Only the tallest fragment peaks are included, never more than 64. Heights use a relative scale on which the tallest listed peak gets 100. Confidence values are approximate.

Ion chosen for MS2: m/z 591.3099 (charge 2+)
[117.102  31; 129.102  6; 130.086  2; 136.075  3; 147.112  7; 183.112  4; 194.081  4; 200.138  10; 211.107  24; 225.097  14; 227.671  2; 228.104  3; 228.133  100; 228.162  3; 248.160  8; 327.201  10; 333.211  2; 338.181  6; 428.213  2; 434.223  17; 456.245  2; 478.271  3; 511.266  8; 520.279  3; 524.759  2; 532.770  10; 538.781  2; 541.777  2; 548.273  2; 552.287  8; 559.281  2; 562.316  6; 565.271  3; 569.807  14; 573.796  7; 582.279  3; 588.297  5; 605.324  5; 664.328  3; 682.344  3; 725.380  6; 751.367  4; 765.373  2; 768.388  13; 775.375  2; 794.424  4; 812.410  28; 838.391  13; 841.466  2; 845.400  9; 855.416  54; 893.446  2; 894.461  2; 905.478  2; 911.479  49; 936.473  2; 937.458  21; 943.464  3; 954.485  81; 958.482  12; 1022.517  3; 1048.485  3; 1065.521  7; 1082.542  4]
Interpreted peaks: 129.102 -> y1-H2O, 130.086 -> y1-NH3, 136.075 -> immonium Y, 147.112 -> y1, 200.138 -> a2, 211.107 -> b2-NH3, 228.133 -> b2, 248.160 -> y2, 327.201 -> b3, 428.213 -> y7++, 434.223 -> y4, 532.770 -> y9-H2O++, 541.777 -> y9++, 559.281 -> b5-H2O, 588.297 -> y5-NH3, 605.324 -> y5, 751.367 -> y6-NH3, 768.388 -> y6, 838.391 -> y7-NH3, 855.416 -> y7, 936.473 -> y8-H2O, 937.458 -> y8-NH3, 954.485 -> y8, 1065.521 -> y9-NH3, 1082.542 -> y9
Suggested sequence: VQVSYK[+43.0058]GETK
Match probability: 0.90
Modifications: carbamylation on K6; Elemental formula: C51H84N14O18; Matched intensity: 61%; Bonds covered: 8 of 9; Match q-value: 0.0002; Taxon: Homo sapiens; Observed mass: 1180.605 Da; Order not shown by the fragments: G7-E8

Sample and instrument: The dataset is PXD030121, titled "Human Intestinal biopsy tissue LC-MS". The sample was taken from Homo sapiens. Conditions of this sample: material: colon biopsy tissue; clinical group: severe ulcerative colitis; treatment: none (no infliximab history). Proteins were subjected to digestion with trypsin. Instrument: Orbitrap Exploris 480 (fragmentation by HCD).